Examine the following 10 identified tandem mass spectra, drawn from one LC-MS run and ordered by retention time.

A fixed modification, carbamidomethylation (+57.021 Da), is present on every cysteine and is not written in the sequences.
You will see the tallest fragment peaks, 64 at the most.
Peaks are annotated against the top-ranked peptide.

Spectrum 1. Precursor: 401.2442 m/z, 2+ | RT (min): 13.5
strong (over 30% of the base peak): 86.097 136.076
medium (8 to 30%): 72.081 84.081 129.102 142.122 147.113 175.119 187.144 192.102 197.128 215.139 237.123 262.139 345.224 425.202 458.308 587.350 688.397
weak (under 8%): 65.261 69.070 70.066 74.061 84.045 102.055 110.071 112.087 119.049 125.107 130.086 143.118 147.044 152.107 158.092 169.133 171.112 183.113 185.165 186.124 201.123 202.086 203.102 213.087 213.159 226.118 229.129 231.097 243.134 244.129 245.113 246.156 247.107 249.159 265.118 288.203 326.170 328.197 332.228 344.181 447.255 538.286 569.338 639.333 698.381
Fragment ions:
| m/z | ion |
|---|---|
| 175.119 | y(1) |
| 345.224 | y(3) |
| 458.308 | y(4) |
| 587.350 | y(5) |
| 688.397 | y(6) |
| 215.139 | b(2) |
| 344.181 | b(3) |
| 158.092 | y(1)-NH3 |
| 328.197 | y(3)-NH3 |
| 569.338 | y(5)-H2O |
| 197.128 | b(2)-H2O |
| 326.170 | b(3)-H2O |
| 187.144 | a(2) |
| 143.118 | internal AV-CO |
| 171.112 | internal AV |
| 203.102 | internal TE-CO |
| 213.087 | internal TE-H2O |
| 231.097 | internal TE |
| 243.134 | internal EI |
| 72.081 | immonium V |
| 74.061 | immonium T |
| 84.045 | immonium E-H2O |
| 86.097 | immonium L/I |
| 102.055 | immonium E |
| 112.087 | immonium R-NH3 |
Rank 1: LTEIAVR
P(correct): 95%

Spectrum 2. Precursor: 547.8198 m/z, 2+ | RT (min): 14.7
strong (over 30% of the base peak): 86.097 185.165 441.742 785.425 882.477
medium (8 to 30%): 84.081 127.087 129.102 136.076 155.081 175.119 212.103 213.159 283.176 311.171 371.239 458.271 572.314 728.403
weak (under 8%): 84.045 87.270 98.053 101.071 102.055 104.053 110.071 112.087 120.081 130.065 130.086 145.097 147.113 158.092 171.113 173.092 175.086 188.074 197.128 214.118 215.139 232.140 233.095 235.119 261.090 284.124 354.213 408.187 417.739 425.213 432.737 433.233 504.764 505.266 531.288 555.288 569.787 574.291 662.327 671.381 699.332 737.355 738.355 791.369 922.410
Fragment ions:
| m/z | ion |
|---|---|
| 175.119 | y(1) |
| 371.239 | y(3) |
| 458.271 | y(4) |
| 572.314 | y(5) |
| 671.381 | y(6) |
| 728.403 | y(7) |
| 785.425 | y(8) |
| 882.477 | y(9) |
| 441.742 | y(9)^2 |
| 213.159 | b(2) |
| 158.092 | y(1)-NH3 |
| 354.213 | y(3)-NH3 |
| 555.288 | y(5)-NH3 |
| 432.737 | y(9)-H2O^2 |
| 433.233 | y(9)-NH3^2 |
| 185.165 | a(2) |
| 127.087 | internal PG-CO |
| 155.081 | internal PG |
| 197.128 | internal PV |
| 212.103 | internal PGG |
| 214.118 | internal VN |
| 311.171 | internal PGGV |
| 425.213 | internal PGGVN |
| 86.097 | immonium L/I |
| 112.087 | immonium R-NH3 |
Rank 1: VIPGGVNSPVR
P(correct): 99%

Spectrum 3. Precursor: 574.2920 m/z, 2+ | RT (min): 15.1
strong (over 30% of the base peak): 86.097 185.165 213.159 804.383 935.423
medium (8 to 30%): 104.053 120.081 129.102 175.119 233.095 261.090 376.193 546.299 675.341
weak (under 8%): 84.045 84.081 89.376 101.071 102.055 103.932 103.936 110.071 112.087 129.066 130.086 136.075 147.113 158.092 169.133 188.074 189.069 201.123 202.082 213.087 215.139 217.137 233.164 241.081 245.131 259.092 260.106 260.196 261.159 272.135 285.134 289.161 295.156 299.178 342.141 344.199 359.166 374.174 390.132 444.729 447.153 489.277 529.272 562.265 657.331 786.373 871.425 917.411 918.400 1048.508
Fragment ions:
| m/z | ion |
|---|---|
| 175.119 | y(1) |
| 289.161 | y(2) |
| 376.193 | y(3) |
| 489.277 | y(4) |
| 546.299 | y(5) |
| 675.341 | y(6) |
| 804.383 | y(7) |
| 935.423 | y(8) |
| 1048.508 | y(9) |
| 213.159 | b(2) |
| 344.199 | b(3) |
| 158.092 | y(1)-NH3 |
| 272.135 | y(2)-NH3 |
| 359.166 | y(3)-NH3 |
| 529.272 | y(5)-NH3 |
| 657.331 | y(6)-H2O |
| 786.373 | y(7)-H2O |
| 917.411 | y(8)-H2O |
| 918.400 | y(8)-NH3 |
| 185.165 | a(2) |
| 201.123 | internal LS |
| 202.082 | internal SN |
| 217.137 | internal IM-CO |
| 233.095 | internal ME-CO |
| 241.081 | internal EE-H2O |
| 245.131 | internal IM |
| 259.092 | internal EE |
| 261.090 | internal ME |
| 374.174 | internal IME |
| 390.132 | internal MEE |
| 447.153 | internal MEEG |
| 84.045 | immonium E-H2O |
| 86.097 | immonium L/I |
| 102.055 | immonium E |
| 104.053 | immonium M |
| 112.087 | immonium R-NH3 |
Rank 1: VIMEEGLSNR
P(correct): 99%

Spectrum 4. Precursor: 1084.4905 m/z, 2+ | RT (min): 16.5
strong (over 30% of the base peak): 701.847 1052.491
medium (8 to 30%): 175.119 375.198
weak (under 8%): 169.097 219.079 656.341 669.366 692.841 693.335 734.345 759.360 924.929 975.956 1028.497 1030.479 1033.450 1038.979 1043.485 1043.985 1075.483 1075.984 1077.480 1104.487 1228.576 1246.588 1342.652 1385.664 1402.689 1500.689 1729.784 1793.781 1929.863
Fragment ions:
| m/z | ion |
|---|---|
| 175.119 | y(1) |
| 375.198 | y(3) |
| 734.345 | y(6) |
| 1402.689 | y(12) |
| 701.847 | y(12)^2 |
| 759.360 | y(13)^2 |
| 924.929 | y(16)^2 |
| 219.079 | b(2) |
| 1793.781 | b(16) |
| 1033.450 | y(8)-NH3 |
| 1104.487 | y(9)-NH3 |
| 1385.664 | y(12)-NH3 |
| 692.841 | y(12)-H2O^2 |
| 693.335 | y(12)-NH3^2 |
| 1500.689 | y(13)-NH3 |
| 1729.784 | y(15)-H2O |
| 1929.863 | b(18)-CH4SO |
| 1052.491 | prec-CH4SO^2 |
| 1075.483 | prec-H2O^2 |
| 1075.984 | prec-NH3^2 |
| 169.097 | internal PA |
Rank 1: AM[Oxidation]TTTEDPALACRPFDAER
P(correct): 90%

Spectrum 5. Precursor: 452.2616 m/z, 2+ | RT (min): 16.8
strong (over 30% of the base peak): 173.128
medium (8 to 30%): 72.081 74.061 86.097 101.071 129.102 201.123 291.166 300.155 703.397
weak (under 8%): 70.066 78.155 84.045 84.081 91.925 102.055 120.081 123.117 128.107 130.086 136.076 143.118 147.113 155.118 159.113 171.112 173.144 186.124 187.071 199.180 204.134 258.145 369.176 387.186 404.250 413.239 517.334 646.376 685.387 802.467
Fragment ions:
| m/z | ion |
|---|---|
| 147.113 | y(1) |
| 204.134 | y(2) |
| 291.166 | y(3) |
| 404.250 | y(4) |
| 517.334 | y(5) |
| 646.376 | y(6) |
| 703.397 | y(7) |
| 802.467 | y(8) |
| 201.123 | b(2) |
| 258.145 | b(3) |
| 387.186 | b(4) |
| 129.102 | y(1)-H2O |
| 130.086 | y(1)-NH3 |
| 186.124 | y(2)-H2O |
| 685.387 | y(7)-H2O |
| 369.176 | b(4)-H2O |
| 74.061 | a(1) |
| 173.128 | a(2) |
| 187.071 | internal GE |
| 300.155 | internal GEL |
| 413.239 | internal GELL |
| 72.081 | immonium V |
| 84.045 | immonium E-H2O |
| 84.081 | immonium K-NH3 |
| 86.097 | immonium L/I |
| 102.055 | immonium E |
Rank 1: TVGELLSGK
P(correct): 90%

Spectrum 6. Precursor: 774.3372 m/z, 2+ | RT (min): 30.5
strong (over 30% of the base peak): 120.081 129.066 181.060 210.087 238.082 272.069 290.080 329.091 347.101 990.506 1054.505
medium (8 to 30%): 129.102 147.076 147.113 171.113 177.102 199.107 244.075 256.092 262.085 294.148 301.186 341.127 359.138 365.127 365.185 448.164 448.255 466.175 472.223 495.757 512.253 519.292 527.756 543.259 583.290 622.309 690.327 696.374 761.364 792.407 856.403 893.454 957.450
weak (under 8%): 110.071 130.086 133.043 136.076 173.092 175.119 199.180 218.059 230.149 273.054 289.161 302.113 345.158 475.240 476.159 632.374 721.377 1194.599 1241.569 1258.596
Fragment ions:
| m/z | ion |
|---|---|
| 147.113 | y(1) |
| 294.148 | y(2) |
| 365.185 | y(3) |
| 512.253 | y(4) |
| 583.290 | y(5) |
| 696.374 | y(6) |
| 856.403 | y(7) |
| 957.450 | y(8) |
| 1054.505 | y(9) |
| 527.756 | y(9)^2 |
| 1258.596 | y(11) |
| 290.080 | b(2) |
| 347.101 | b(3) |
| 129.102 | y(1)-H2O |
| 130.086 | y(1)-NH3 |
| 230.149 | y(2)-CH4SO |
| 301.186 | y(3)-CH4SO |
| 448.255 | y(4)-CH4SO |
| 519.292 | y(5)-CH4SO |
| 632.374 | y(6)-CH4SO |
| 792.407 | y(7)-CH4SO |
| 893.454 | y(8)-CH4SO |
| 990.506 | y(9)-CH4SO |
| 495.757 | y(9)-CH4SO^2 |
| 1194.599 | y(11)-CH4SO |
| 1241.569 | y(11)-NH3 |
| 272.069 | b(2)-H2O |
| 329.091 | b(3)-H2O |
| 476.159 | b(4)-H2O |
| 262.085 | a(2) |
| 171.113 | internal PT-CO |
| 199.107 | internal PT |
| 218.059 | internal CG |
| 341.127 | internal PTC-H2O |
| 345.158 | internal CLA |
| 359.138 | internal PTC |
| 365.127 | internal CGF |
| 472.223 | internal PTCL |
| 543.259 | internal PTCLA |
| 690.327 | internal PTCLAF |
| 120.081 | immonium F |
| 133.043 | immonium C(cam) |
Rank 1: ECGFPTCLAFAM[Oxidation]K
P(correct): 99%

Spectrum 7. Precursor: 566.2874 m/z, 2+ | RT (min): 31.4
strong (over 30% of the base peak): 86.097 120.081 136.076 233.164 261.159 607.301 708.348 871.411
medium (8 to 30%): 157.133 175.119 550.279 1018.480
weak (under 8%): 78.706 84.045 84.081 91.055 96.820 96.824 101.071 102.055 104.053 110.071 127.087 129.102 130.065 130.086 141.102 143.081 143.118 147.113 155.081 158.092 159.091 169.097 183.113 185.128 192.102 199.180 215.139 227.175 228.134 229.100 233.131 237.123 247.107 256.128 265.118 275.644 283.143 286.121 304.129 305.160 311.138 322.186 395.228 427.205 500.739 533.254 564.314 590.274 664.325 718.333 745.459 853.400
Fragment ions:
| m/z | ion |
|---|---|
| 175.119 | y(1) |
| 322.186 | y(2) |
| 550.279 | y(4) |
| 275.644 | y(4)^2 |
| 607.301 | y(5) |
| 708.348 | y(6) |
| 871.411 | y(7) |
| 1018.480 | y(8) |
| 261.159 | b(2) |
| 158.092 | y(1)-NH3 |
| 305.160 | y(2)-NH3 |
| 533.254 | y(4)-NH3 |
| 590.274 | y(5)-NH3 |
| 853.400 | y(7)-H2O |
| 427.205 | y(7)-H2O^2 |
| 500.739 | y(8)-H2O^2 |
| 233.164 | a(2) |
| 127.087 | internal GP-CO |
| 155.081 | internal GP |
| 229.100 | internal PM |
| 237.123 | internal YT-CO |
| 247.107 | internal YT-H2O |
| 256.128 | internal TGP |
| 265.118 | internal YT |
| 283.143 | internal FY-CO |
| 286.121 | internal GPM |
| 311.138 | internal FY |
| 86.097 | immonium L/I |
| 104.053 | immonium M |
| 120.081 | immonium F |
| 136.076 | immonium Y |
Rank 1: LFYTGPMFR
P(correct): 99%

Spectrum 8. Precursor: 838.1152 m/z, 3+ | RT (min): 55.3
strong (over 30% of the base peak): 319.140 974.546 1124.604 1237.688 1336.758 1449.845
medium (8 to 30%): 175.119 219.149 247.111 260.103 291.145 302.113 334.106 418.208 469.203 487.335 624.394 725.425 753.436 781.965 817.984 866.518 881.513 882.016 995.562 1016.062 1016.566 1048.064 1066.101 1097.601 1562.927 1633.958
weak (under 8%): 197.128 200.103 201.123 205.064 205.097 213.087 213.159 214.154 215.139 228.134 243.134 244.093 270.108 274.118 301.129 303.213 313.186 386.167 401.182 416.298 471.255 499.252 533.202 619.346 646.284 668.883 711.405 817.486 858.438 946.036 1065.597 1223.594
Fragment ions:
| m/z | ion |
|---|---|
| 175.119 | y(1) |
| 303.213 | y(2) |
| 416.298 | y(3) |
| 487.335 | y(4) |
| 624.394 | y(5) |
| 753.436 | y(6) |
| 866.518 | y(7) |
| 995.562 | y(8) |
| 1124.604 | y(9) |
| 1237.688 | y(10) |
| 619.346 | y(10)^2 |
| 1336.758 | y(11) |
| 668.883 | y(11)^2 |
| 1449.845 | y(12) |
| 725.425 | y(12)^2 |
| 1562.927 | y(13) |
| 781.965 | y(13)^2 |
| 1633.958 | y(14) |
| 817.486 | y(14)^2 |
| 881.513 | y(16)^2 |
| 946.036 | y(17)^2 |
| 974.546 | y(18)^2 |
| 1048.064 | y(19)^2 |
| 1097.601 | y(20)^2 |
| 319.140 | b(3) |
| 418.208 | b(4) |
| 1016.062 | y(19)-CH4SO^2 |
| 1065.597 | y(20)-CH4SO^2 |
| 301.129 | b(3)-H2O |
| 302.113 | b(3)-NH3 |
| 401.182 | b(4)-NH3 |
| 291.145 | a(3) |
| 200.103 | internal GAA |
| 205.064 | internal M[Oxidation]G |
| 205.097 | internal GF |
| 213.159 | internal LV |
| 215.139 | internal LE-CO |
| 243.134 | internal LE |
| 244.093 | internal GEG |
| 247.111 | internal VM[Oxidation] |
| 313.186 | internal GAAI |
| 334.106 | internal M[Oxidation]GE |
| 817.984 | y(14)^2 M+1 |
| 882.016 | y(16)^2 M+1 |
| 1016.566 | y(19)-CH4SO^2 M+1 |
| 1066.101 | y(20)-CH4SO^2 M+1 |
Rank 1: NGFVM[Oxidation]GEGAAILVLEELEHALKR
P(correct): 99%

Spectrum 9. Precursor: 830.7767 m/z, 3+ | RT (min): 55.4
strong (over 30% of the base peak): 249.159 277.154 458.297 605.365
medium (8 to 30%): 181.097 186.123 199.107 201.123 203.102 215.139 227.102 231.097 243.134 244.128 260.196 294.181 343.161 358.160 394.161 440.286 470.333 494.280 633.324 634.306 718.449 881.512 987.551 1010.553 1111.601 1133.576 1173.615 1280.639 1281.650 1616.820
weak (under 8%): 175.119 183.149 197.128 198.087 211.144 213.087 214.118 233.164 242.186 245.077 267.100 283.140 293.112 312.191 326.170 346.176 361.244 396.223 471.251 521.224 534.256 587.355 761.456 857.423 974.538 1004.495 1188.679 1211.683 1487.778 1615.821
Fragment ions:
| m/z | ion |
|---|---|
| 260.196 | y(2) |
| 361.244 | y(3) |
| 458.297 | y(4) |
| 605.365 | y(5) |
| 718.449 | y(6) |
| 881.512 | y(7) |
| 1010.553 | y(8) |
| 1111.601 | y(9) |
| 1615.821 | y(13) |
| 277.154 | b(2) |
| 634.306 | b(5) |
| 1133.576 | b(9) |
| 1280.639 | b(10) |
| 242.186 | y(2)-H2O |
| 440.286 | y(4)-H2O |
| 587.355 | y(5)-H2O |
| 294.181 | y(5)-H2O^2 |
| 249.159 | a(2) |
| 181.097 | internal PT-H2O |
| 197.128 | internal TL-H2O |
| 199.107 | internal PT |
| 201.123 | internal VT |
| 203.102 | internal TE-CO |
| 213.087 | internal TE-H2O |
| 215.139 | internal TL |
| 231.097 | internal TE |
| 243.134 | internal IE |
| 245.077 | internal ED |
| 293.112 | internal EY |
| 312.191 | internal PTL |
| 346.176 | internal FPT |
| 358.160 | internal IED |
| 394.161 | internal TEY |
| 521.224 | internal YIED |
| 534.256 | internal KEEF |
| 1281.650 | b(10) M+1 |
| 1616.820 | y(13) M+1 |
Rank 1: IYIEDLKEEFVTEYIFPTLK
P(correct): 99%

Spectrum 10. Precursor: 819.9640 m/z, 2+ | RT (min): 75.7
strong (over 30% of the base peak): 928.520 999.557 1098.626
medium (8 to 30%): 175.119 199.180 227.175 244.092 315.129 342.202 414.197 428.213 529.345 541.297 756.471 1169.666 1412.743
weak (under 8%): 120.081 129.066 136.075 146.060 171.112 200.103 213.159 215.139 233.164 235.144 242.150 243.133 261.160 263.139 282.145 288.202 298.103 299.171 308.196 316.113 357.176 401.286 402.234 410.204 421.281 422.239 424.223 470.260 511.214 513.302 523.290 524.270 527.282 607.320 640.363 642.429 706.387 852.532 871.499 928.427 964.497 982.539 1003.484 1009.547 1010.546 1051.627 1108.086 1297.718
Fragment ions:
| m/z | ion |
|---|---|
| 175.119 | y(1) |
| 288.202 | y(2) |
| 401.286 | y(3) |
| 529.345 | y(5) |
| 642.429 | y(6) |
| 756.471 | y(7) |
| 871.499 | y(8) |
| 928.520 | y(9) |
| 999.557 | y(10) |
| 1098.626 | y(11) |
| 1169.666 | y(12) |
| 1297.718 | y(13) |
| 1412.743 | y(14) |
| 227.175 | b(2) |
| 342.202 | b(3) |
| 470.260 | b(4) |
| 541.297 | b(5) |
| 640.363 | b(6) |
| 982.539 | y(10)-NH3 |
| 523.290 | b(5)-H2O |
| 524.270 | b(5)-NH3 |
| 199.180 | a(2) |
| 513.302 | a(5) |
| 129.066 | internal AG |
| 171.112 | internal AV |
| 200.103 | internal QA |
| 242.150 | internal AVA |
| 244.092 | internal DQ |
| 299.171 | internal QAV |
| 315.129 | internal DQA |
| 357.176 | internal LDQ |
| 414.197 | internal DQAV |
| 428.213 | internal LDQA |
Rank 1: LLDQAVAGDNIGALLR
P(correct): 99%

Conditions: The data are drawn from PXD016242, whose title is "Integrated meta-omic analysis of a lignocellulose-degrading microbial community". Sample details: organism: SEM1b microbial consortium (Ruminiclostridium thermocellum, Coprothermobacter proteolyticus, Methanothermobacter thermautotrophicus and others); material: cells from culture; medium: spruce cellulose medium; time: 13 h. Protease for the digest: trypsin. MS/MS on Q Exactive, fragmentation by HCD.